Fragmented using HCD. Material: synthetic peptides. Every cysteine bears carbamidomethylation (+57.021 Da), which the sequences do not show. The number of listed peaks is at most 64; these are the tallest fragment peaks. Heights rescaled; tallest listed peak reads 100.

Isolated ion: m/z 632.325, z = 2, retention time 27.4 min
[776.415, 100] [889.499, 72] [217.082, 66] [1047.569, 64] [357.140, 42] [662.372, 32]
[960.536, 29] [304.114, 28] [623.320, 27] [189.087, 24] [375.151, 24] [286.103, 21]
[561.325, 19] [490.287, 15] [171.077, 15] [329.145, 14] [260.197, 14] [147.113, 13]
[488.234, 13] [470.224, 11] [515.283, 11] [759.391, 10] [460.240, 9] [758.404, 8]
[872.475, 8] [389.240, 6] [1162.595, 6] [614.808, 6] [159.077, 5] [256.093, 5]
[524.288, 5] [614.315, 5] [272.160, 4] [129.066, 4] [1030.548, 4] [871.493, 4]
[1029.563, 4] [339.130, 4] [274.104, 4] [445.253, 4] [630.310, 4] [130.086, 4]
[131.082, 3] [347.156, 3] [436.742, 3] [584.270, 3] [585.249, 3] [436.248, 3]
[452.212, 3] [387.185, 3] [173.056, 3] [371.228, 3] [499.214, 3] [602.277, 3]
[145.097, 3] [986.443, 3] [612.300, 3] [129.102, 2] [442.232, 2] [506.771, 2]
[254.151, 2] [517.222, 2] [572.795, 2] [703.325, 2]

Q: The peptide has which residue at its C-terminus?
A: The residue is lysine (K).

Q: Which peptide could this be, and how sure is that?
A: TDSALNTATEIK
Estimated confidence: 99%

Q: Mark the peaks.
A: {"y1-H2O": 129.102, "y1-NH3": 130.086, "int(SA-CO)": 131.082, "y1": 147.113, "int(SA)": 159.077, "a2": 189.087, "b2": 217.082, "int(SAL-H2O)": 254.151, "int(DSA-H2O)": 256.093, "y2": 260.197, "int(SAL)": 272.160, "int(DSA)": 274.104, "b3-H2O": 286.103, "b3": 304.114, "a4": 347.156, "b4-H2O": 357.140, "y3-H2O": 371.228, "b4": 375.151, "int(DSAL)": 387.185, "y3": 389.240, "y8-H2O(2+)": 436.248, "y8-NH3(2+)": 436.742, "y8(2+)": 445.253, "a5": 460.240, "b5-H2O": 470.224, "b5": 488.234, "y4": 490.287, "y10-H2O(2+)": 515.283, "y10(2+)": 524.288, "y5": 561.325, "y11-H2O(2+)": 572.795, "b6-H2O": 584.270, "b6-NH3": 585.249, "b6": 602.277, "prec-H2O(2+)": 623.320, "y6": 662.372, "b7": 703.325, "y7-H2O": 758.404, "y7-NH3": 759.391, "y7": 776.415, "y8-H2O": 871.493, "y8-NH3": 872.475, "y8": 889.499, "y9": 960.536, "b10-H2O": 986.443, "y10-H2O": 1029.563, "y10-NH3": 1030.548, "y10": 1047.569, "y11": 1162.595}

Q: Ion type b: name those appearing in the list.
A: b2, b3, b4, b5, b6 and b7.

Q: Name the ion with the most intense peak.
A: m/z 776.415, ion y7, the last 7 residues (NTATEIK), charge 1+.

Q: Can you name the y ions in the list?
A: y1, y2, y3, y4, y5, y6, y7, y8, y9, y10 and y11.